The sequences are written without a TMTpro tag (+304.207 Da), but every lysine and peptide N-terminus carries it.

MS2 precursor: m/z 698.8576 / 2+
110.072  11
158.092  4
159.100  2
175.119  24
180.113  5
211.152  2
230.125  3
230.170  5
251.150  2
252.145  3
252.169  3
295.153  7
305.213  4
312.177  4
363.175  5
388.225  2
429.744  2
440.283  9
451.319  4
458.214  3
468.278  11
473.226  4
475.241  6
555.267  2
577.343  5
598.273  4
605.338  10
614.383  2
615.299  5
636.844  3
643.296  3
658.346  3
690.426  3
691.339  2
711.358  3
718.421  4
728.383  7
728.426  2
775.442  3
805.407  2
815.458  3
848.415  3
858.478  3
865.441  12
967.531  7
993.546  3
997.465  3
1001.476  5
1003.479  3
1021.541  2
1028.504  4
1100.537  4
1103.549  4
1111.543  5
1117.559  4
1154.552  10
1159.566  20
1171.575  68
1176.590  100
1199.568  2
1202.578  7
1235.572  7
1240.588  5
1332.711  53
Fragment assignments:
m/z 175.119: y1 +R
m/z 312.177: y2 +H
m/z 475.241: y3 +Y
m/z 468.278: b1 +Y
m/z 605.338: b2 +H
m/z 718.421: b3 +L
m/z 775.442: b4 +G
m/z 388.225: b4^2
m/z 158.092: y1-17
m/z 295.153: y2-17
m/z 458.214: y3-17
m/z 615.299: y5-64
m/z 728.383: y6-64
m/z 865.441: y7-64
m/z 858.478: b5-64
m/z 1021.541: b6-64
m/z 440.283: a1
m/z 577.343: a2
m/z 690.426: a3
m/z 110.072: imm H
m/z 305.213: intact tag
Proposed peptide: YHLGM(+15.99)YHR, 99%
Precursor mass error: -2.6 ppm
Protein: 2-oxoglutarate dehydrogenase complex component E1 (OGDH, Q02218)
Organism: Homo sapiens
Stretches of unproven order: none

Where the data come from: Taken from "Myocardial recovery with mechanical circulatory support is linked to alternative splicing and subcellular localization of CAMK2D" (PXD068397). This one is from Homo sapiens. Proteins were cut into peptides with trypsin. The instrument was Q Exactive HF-X. Fragment m/z values are singly charged equivalents where a charge could be assigned, and as recorded otherwise.